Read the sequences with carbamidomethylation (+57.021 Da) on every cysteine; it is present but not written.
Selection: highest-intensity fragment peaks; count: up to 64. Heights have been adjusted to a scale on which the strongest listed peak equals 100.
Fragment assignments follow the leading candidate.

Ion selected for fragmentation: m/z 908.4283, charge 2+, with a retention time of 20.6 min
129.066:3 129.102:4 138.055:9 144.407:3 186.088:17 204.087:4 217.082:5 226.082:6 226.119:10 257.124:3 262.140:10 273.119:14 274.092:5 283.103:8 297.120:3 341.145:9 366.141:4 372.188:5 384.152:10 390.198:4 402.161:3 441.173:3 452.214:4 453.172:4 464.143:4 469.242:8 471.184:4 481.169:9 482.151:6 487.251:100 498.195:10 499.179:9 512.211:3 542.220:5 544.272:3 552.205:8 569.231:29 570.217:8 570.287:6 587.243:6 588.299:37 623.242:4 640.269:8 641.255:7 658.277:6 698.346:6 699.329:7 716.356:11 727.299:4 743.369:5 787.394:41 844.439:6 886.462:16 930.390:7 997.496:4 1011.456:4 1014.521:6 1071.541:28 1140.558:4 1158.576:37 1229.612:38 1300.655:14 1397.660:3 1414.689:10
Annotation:
m/z 262.140: y_2 +DK
m/z 390.198: y_3 +Q
m/z 487.251: y_4 +P
m/z 588.299: y_5 +T
m/z 716.356: y_6 +Q
m/z 787.394: y_7 +A
m/z 886.462: y_8 +V
m/z 1014.521: y_9 +Q
m/z 1071.541: y_10 +G
m/z 1158.576: y_11 +S
m/z 1229.612: y_12 +A
m/z 1300.655: y_13 +A
m/z 1414.689: y_14 +N
m/z 217.082: b_2 +ES
m/z 402.161: b_4 +GQ
m/z 587.243: b_6 +NA
m/z 658.277: b_7 +A
m/z 930.390: b_10 +SGQ
m/z 129.102: y_1-H2O
m/z 372.188: y_3-H2O
m/z 469.242: y_4-H2O
m/z 570.287: y_5-H2O
m/z 698.346: y_6-H2O
m/z 699.329: y_6-NH3
m/z 997.496: y_9-NH3
m/z 1140.558: y_11-H2O
m/z 1397.660: y_14-NH3
m/z 384.152: b_4-H2O
m/z 498.195: b_5-H2O
m/z 499.179: b_5-NH3
m/z 569.231: b_6-H2O
m/z 570.217: b_6-NH3
m/z 640.269: b_7-H2O
m/z 641.255: b_7-NH3
m/z 727.299: b_8-H2O
m/z 1011.456: b_11-H2O
m/z 186.088: int. GQ
m/z 226.119: int. PQ
m/z 257.124: int. NAA
m/z 273.119: int. SGQ
m/z 341.145: int. PQD
Rank 1: ESGQNAASGQVAQTPQDK - very high
Modified residues: none | Molecular formula: C72H118N24O31 | Theoretical neutral mass: 1814.8395 Da | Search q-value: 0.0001 | Order not shown by the fragments: E1-S2, G3-Q4, D17-K18

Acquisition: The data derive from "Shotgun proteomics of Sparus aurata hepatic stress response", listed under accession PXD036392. Species of origin: Sparus aurata. Recorded for this sample: material: liver; trial: overcrowding; time: 54 days. Enzyme used for proteolysis: trypsin. The spectra were recorded on Q Exactive.